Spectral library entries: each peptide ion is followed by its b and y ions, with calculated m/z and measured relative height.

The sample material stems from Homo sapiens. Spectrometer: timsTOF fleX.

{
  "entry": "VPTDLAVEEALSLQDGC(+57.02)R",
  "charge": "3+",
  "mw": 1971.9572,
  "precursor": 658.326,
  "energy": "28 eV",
  "data": {"413.203": [44.3, "b(4)"], "507.198": [39.6, "y(4)"], "597.324": [33.0, "b(6)"], "635.257": [48.1, "y(5)"], "696.393": [100.0, "b(7)"], "748.341": [43.4, "y(6)"], "835.373": [48.1, "y(7)"], "948.457": [26.4, "y(8)"], "1025.515": [28.3, "b(10)"]}
}

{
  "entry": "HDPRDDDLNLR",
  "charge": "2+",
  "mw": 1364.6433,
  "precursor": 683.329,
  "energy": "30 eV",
  "data": {"515.330": [48.6, "y(4)"], "621.274": [60.0, "b(5)"], "630.357": [100.0, "y(5)"], "736.301": [38.6, "b(6)"], "851.328": [34.3, "b(7)"], "1191.539": [15.7, "b(10)"]}
}

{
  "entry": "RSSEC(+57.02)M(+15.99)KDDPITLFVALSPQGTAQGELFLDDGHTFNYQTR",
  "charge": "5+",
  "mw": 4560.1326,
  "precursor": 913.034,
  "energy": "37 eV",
  "data": {"718.811": [100.0, "b(12)^2"], "775.353": [93.1, "b(13)^2"], "848.887": [70.8, "b(14)^2"], "928.434": [42.3, "y(15)^2"], "933.940": [42.3, "b(16)^2"], "956.945": [36.2, "y(16)^2"], "990.482": [32.3, "b(17)^2"], "1020.974": [50.0, "y(17)^2"], "1033.998": [6.9, "b(18)^2"], "1056.493": [6.9, "y(18)^2"], "1082.524": [43.8, "b(19)^2"], "1146.554": [41.5, "b(20)^2"], "1199.557": [41.5, "y(21)^2"], "1248.083": [62.3, "y(22)^2"]}
}

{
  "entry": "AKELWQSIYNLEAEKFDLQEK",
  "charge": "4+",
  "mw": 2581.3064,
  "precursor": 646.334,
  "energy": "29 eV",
  "data": {"276.155": [41.9, "y(2)"], "378.706": [49.4, "b(6)^2"], "390.200": [40.0, "y(6)^2"], "442.266": [55.0, "b(4)"], "517.298": [28.1, "y(4)"], "554.288": [28.1, "y(9)^2"], "560.295": [35.6, "b(9)^2"], "618.809": [40.6, "y(10)^2"], "628.345": [50.0, "b(5)"], "632.325": [33.1, "y(5)"], "673.859": [42.5, "b(11)^2"], "675.351": [56.9, "y(11)^2"], "732.372": [41.3, "y(12)^2"], "738.380": [18.8, "b(12)^2"], "756.404": [18.1, "b(6)"], "779.393": [13.1, "y(6)"], "813.904": [100.0, "y(13)^2"], "838.420": [23.1, "b(14)^2"], "843.436": [27.5, "b(7)"], "870.446": [40.6, "y(14)^2"], "907.488": [31.9, "y(7)"], "913.962": [58.7, "y(15)^2"], "956.520": [37.5, "b(8)"], "977.991": [38.7, "y(16)^2"], "1036.531": [20.0, "y(8)"], "1107.568": [30.6, "y(9)"], "1127.573": [21.3, "y(18)^2"], "1236.611": [6.2, "y(10)"]}
}

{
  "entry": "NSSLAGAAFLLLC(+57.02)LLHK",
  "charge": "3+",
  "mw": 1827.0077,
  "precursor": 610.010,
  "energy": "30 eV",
  "data": {"289.114": [44.7, "b(3)"], "402.198": [57.7, "b(4)"], "578.849": [71.8, "y(9)^2"], "670.370": [50.6, "y(5)"], "678.397": [92.9, "y(12)^2"], "770.458": [89.4, "y(14)^2"], "783.455": [100.0, "y(6)"], "813.974": [61.2, "y(15)^2"], "819.400": [61.2, "b(9)"], "896.539": [35.3, "y(7)"], "1009.623": [11.8, "y(8)"], "1156.691": [27.1, "y(9)"], "1318.682": [42.4, "b(13)"]}
}

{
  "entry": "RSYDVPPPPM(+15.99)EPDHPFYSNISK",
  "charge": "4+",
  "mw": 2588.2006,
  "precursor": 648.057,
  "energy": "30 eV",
  "data": {"359.680": [46.0, "b(6)^2"], "461.272": [38.8, "y(4)"], "478.248": [24.3, "y(8)^2"], "522.231": [65.1, "b(4)"], "548.304": [20.4, "y(5)"], "604.291": [15.8, "y(10)^2"], "621.299": [100.0, "b(5)"], "711.367": [7.2, "y(6)"], "717.338": [72.4, "y(12)^2"], "718.352": [30.9, "b(6)"], "815.405": [13.8, "b(7)"], "839.383": [29.0, "y(14)^2"], "858.436": [6.6, "y(7)"], "887.909": [45.4, "y(15)^2"], "936.435": [67.1, "y(16)^2"], "939.928": [5.9, "b(16)^2"], "955.488": [17.8, "y(8)"], "1092.547": [8.6, "y(9)"], "1433.670": [17.8, "y(12)"]}
}

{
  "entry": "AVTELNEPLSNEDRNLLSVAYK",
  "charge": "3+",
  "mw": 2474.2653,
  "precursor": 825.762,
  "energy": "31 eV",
  "data": {"272.160": [51.6, "b(3)"], "310.176": [46.0, "y(2)"], "381.213": [41.3, "y(3)"], "401.203": [65.9, "b(4)"], "480.282": [34.1, "y(4)"], "514.287": [46.8, "b(5)"], "567.314": [19.0, "y(5)"], "589.830": [41.3, "y(10)^2"], "628.330": [53.2, "b(6)"], "654.351": [59.5, "y(11)^2"], "711.373": [67.5, "y(12)^2"], "754.889": [55.6, "y(13)^2"], "757.373": [38.9, "b(7)"], "793.482": [47.6, "y(7)"], "811.431": [56.3, "y(14)^2"], "859.957": [100.0, "y(15)^2"], "898.445": [55.6, "b(16)^2"], "924.479": [47.6, "y(16)^2"], "981.500": [37.3, "y(17)^2"], "1038.042": [95.2, "y(18)^2"], "1048.037": [36.5, "b(19)^2"], "1102.563": [43.7, "y(19)^2"], "1153.087": [51.6, "y(20)^2"]}
}

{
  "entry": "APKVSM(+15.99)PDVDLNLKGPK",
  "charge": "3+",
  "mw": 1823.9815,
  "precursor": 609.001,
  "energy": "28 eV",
  "data": {"244.166": [45.2, "y(2)"], "542.366": [48.8, "y(5)"], "656.409": [35.7, "y(6)"], "671.855": [100.0, "y(12)^2"], "715.371": [81.0, "y(13)^2"], "769.493": [22.6, "y(7)"], "828.953": [51.2, "y(15)^2"], "877.479": [70.2, "y(16)^2"], "884.520": [59.5, "y(8)"], "1195.668": [42.8, "y(11)"]}
}

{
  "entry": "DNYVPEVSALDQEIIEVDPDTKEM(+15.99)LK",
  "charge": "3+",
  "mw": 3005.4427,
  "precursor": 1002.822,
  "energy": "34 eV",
  "data": {"393.140": [100.0, "b(3)"], "489.252": [73.3, "y(8)^2"], "492.209": [71.5, "b(4)"], "817.373": [9.5, "b(7)"], "977.497": [30.2, "y(8)"], "1095.546": [48.3, "y(19)^2"], "1203.553": [7.8, "b(11)"], "1258.128": [44.8, "y(22)^2"], "1307.662": [55.2, "y(23)^2"]}
}

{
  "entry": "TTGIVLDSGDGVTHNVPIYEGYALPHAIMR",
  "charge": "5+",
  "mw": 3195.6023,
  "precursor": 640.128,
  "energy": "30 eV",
  "data": {"373.208": [53.2, "b(4)"], "419.243": [56.0, "y(3)"], "454.760": [89.9, "y(8)^2"], "472.277": [23.9, "b(5)"], "490.281": [45.9, "y(4)"], "564.803": [74.3, "y(10)^2"], "585.361": [44.0, "b(6)"], "627.340": [33.0, "y(5)"], "629.324": [100.0, "y(11)^2"], "700.388": [39.5, "b(7)"], "710.856": [68.8, "y(12)^2"], "724.392": [86.2, "y(6)"], "734.357": [16.5, "b(15)^2"], "767.398": [9.2, "y(13)^2"], "783.892": [12.8, "b(16)^2"], "815.924": [96.3, "y(14)^2"], "837.476": [27.5, "y(7)"], "844.441": [43.1, "b(9)"], "908.513": [49.5, "y(8)"], "1071.577": [33.0, "y(9)"], "1128.598": [35.8, "y(10)"], "1257.641": [23.9, "y(11)"]}
}

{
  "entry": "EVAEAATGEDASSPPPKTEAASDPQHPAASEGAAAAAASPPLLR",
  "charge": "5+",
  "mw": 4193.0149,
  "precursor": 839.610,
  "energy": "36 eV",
  "data": {"498.340": [78.7, "y(4)"], "571.272": [72.1, "b(6)"], "595.393": [100.0, "y(5)"], "682.425": [39.4, "y(6)"], "753.462": [78.7, "y(7)"], "824.499": [47.5, "y(8)"], "895.536": [67.2, "y(9)"], "966.573": [19.7, "y(10)"]}
}

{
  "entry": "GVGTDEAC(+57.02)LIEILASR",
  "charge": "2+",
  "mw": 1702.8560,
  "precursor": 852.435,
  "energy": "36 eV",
  "data": {"262.151": [90.7, "y(2)"], "333.188": [54.7, "y(3)"], "446.272": [12.0, "y(4)"], "559.356": [69.3, "y(5)"], "630.273": [73.3, "b(7)"], "688.399": [80.0, "y(6)"], "790.304": [62.6, "b(8)"], "801.483": [93.3, "y(7)"], "903.388": [65.3, "b(9)"], "914.567": [82.7, "y(8)"], "1016.472": [94.7, "b(10)"], "1074.598": [100.0, "y(9)"], "1145.514": [62.6, "b(11)"], "1145.635": [84.0, "y(10)"], "1258.598": [38.7, "b(12)"], "1274.677": [52.0, "y(11)"], "1371.682": [12.0, "b(13)"], "1389.704": [52.0, "y(12)"]}
}

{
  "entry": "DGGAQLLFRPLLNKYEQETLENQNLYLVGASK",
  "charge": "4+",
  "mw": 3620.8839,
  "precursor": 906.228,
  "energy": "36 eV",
  "data": {"301.114": [6.3, "b(4)"], "362.203": [27.1, "y(4)"], "461.272": [13.8, "y(5)"], "482.777": [34.6, "y(9)^2"], "542.257": [34.6, "b(6)"], "546.806": [66.7, "y(10)^2"], "574.356": [16.4, "y(6)"], "655.341": [27.7, "b(7)"], "668.349": [15.7, "y(12)^2"], "724.891": [29.6, "y(13)^2"], "737.419": [45.9, "y(7)"], "802.409": [8.2, "b(8)"], "850.503": [100.0, "y(8)"], "964.546": [27.7, "y(9)"], "972.521": [52.8, "b(17)^2"], "1037.042": [50.3, "b(18)^2"], "1055.563": [37.7, "b(10)"], "1087.566": [53.5, "b(19)^2"], "1092.605": [18.9, "y(10)"], "1144.108": [34.6, "b(20)^2"], "1206.648": [20.1, "y(11)"], "1208.629": [34.6, "b(21)^2"], "1265.651": [42.8, "b(22)^2"], "1329.680": [39.0, "b(23)^2"], "1386.701": [12.0, "b(24)^2"], "1443.243": [38.4, "b(25)^2"]}
}